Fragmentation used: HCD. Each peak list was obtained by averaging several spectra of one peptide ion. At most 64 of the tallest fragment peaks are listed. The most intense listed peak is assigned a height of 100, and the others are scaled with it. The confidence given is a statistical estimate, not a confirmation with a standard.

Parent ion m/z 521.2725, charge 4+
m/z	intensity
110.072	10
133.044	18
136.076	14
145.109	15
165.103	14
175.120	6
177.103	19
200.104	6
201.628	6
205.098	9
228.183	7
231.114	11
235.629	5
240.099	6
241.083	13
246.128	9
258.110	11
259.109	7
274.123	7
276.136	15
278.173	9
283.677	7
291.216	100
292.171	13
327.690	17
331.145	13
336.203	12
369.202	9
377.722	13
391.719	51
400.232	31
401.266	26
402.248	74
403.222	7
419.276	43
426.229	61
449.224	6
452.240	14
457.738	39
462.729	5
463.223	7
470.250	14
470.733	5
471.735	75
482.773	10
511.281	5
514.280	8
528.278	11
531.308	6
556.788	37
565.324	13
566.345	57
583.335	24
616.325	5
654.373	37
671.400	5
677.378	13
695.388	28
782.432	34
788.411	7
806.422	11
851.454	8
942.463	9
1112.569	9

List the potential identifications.
[+144.1021]-SHTLAQC[+57.0215]LGFQEFQK[+144.1021] - 0.99

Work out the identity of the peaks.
{"291.216": "y1", "419.276": "y2", "566.345": "y3", "283.677": "y3^2+", "695.388": "y4", "369.202": "b2", "470.250": "b3", "235.629": "b3^2+", "583.335": "b4", "292.171": "b4^2+", "654.373": "b5", "327.690": "b5^2+", "782.432": "b6", "391.719": "b6^2+", "942.463": "b7", "471.735": "b7^2+", "528.278": "b8^2+", "1112.569": "b9", "556.788": "b9^2+", "401.266": "y2-H2O", "402.248": "y2-NH3", "201.628": "y2-NH3^2+", "677.378": "y4-H2O", "806.422": "y5-NH3", "403.222": "y5-H2O^2+", "452.240": "b3-H2O", "565.324": "b4-H2O", "462.729": "b7-H2O^2+", "463.223": "b7-NH3^2+", "177.103": "internal GF-CO", "200.104": "internal AQ", "205.098": "internal GF", "240.099": "internal QE-H2O", "246.128": "internal C[+57.0215]L-CO", "258.110": "internal QE", "274.123": "internal C[+57.0215]L", "276.136": "internal FQ", "331.145": "internal C[+57.0215]LG", "110.072": "imm(H)", "133.044": "imm(C(cam))", "145.109": "intact tag"}

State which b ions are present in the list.
b2, b3, b4, b5, b6, b7, b8 and b9.

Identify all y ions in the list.
y1, y2, y3 and y4.